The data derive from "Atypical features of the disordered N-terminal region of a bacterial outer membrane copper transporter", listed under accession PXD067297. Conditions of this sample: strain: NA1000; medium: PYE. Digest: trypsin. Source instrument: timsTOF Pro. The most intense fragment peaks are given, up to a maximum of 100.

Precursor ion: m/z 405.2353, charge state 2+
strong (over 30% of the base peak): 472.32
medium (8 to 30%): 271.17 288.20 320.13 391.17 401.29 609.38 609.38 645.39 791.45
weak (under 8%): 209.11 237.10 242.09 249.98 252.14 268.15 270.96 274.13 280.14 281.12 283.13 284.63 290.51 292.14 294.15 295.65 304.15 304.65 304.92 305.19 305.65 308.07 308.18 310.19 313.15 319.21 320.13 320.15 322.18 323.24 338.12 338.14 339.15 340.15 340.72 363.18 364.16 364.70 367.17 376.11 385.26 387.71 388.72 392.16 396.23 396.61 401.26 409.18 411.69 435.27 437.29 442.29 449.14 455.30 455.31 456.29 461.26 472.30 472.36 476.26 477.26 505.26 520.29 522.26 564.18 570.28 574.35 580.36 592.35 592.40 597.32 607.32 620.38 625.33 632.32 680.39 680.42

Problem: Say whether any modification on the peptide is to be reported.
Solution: No, nothing to report.

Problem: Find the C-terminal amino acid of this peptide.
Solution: Arginine, R.

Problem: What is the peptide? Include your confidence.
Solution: EAHAILR, 95%

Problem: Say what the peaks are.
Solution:
- y2-NH3, 271.17
- internal-AHA, 280.14
- y2, 288.20
- b3-H2O, 320.13
- internal-HAI, 322.18
- b3, 338.14
- y6++, 340.72
- b4-H2O, 391.17
- parent-H2O++, 396.23
- y3, 401.29
- b4, 409.18
- y4-NH3, 455.30
- y4, 472.32
- b5, 522.26
- y5-NH3, 592.35
- y5, 609.38
- y6, 680.42

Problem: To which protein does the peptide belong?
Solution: Phosphate acyltransferase (plsX, Q9A8I5), residues 197 to 203.

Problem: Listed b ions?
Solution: b3, b4 and b5.

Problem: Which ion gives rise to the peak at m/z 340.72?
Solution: At m/z 340.72 the ion is y6++, which denotes the last 6 residues (AHAILR), charge 2+.